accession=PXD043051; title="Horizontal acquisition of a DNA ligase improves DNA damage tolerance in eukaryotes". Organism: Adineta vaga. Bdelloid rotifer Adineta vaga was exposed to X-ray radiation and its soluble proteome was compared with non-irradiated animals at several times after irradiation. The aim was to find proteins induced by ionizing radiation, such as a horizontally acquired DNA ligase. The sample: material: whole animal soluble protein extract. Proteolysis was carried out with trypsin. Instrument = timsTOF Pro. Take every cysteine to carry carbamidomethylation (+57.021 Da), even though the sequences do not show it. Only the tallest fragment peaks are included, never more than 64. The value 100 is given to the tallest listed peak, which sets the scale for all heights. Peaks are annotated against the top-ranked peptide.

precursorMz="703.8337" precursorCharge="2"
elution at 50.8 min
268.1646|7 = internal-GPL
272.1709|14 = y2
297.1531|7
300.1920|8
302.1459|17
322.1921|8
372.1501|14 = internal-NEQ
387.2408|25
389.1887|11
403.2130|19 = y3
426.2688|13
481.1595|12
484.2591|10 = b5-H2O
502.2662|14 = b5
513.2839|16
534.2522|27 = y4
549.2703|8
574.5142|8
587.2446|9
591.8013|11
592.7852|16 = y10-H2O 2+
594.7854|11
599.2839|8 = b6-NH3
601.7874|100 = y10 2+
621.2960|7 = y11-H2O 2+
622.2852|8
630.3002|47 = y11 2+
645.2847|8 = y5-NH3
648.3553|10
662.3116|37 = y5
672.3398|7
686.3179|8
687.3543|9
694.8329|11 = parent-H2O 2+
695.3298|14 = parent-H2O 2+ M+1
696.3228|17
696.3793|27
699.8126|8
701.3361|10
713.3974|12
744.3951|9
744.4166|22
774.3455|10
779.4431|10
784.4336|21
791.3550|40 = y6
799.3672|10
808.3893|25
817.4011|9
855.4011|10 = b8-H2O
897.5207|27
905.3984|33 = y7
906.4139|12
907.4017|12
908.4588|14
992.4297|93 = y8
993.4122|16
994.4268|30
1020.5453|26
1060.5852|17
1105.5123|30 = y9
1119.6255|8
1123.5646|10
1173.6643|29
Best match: FGPLSNEQMMPR
Confidence: 99%
Modified residues: none | Chemical formula: C60H95N17O18S2 | Bonds covered: 10 of 11 | Observed mass: 1405.653 Da | Order not shown by the fragments: P11-R12